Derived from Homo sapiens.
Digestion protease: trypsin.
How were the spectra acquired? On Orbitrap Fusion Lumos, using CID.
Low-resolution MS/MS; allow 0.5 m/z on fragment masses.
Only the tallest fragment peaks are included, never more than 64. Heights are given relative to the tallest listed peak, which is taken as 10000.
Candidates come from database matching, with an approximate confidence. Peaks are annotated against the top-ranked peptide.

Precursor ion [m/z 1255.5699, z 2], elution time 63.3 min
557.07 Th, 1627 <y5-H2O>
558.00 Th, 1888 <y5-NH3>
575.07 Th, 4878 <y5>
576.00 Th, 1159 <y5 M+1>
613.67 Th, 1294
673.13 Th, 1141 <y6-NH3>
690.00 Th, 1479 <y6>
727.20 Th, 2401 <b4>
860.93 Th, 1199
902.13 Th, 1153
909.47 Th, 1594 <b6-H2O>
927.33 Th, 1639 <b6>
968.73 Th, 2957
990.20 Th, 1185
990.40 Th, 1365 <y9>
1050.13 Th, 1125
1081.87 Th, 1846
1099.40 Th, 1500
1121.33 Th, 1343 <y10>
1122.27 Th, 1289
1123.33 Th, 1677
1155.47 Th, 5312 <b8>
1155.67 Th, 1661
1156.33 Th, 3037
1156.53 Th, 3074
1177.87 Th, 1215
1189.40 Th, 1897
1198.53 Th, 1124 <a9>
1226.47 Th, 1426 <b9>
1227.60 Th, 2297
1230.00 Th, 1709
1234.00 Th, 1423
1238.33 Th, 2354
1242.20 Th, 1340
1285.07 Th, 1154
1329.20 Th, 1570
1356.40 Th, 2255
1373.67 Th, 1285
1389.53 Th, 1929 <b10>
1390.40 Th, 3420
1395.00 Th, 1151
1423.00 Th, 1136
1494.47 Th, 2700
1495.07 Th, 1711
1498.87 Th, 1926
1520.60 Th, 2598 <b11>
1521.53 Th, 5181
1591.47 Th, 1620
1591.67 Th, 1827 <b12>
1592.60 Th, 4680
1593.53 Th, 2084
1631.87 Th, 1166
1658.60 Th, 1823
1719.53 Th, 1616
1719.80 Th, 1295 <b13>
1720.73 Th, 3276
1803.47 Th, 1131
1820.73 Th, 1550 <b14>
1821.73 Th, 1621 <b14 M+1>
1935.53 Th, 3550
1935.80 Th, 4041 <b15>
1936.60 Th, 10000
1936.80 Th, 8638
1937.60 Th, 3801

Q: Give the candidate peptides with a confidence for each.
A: [+304.2071]-GHLDAELDAYMAQTDPETND (secure, 99%)

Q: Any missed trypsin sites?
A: No site was missed.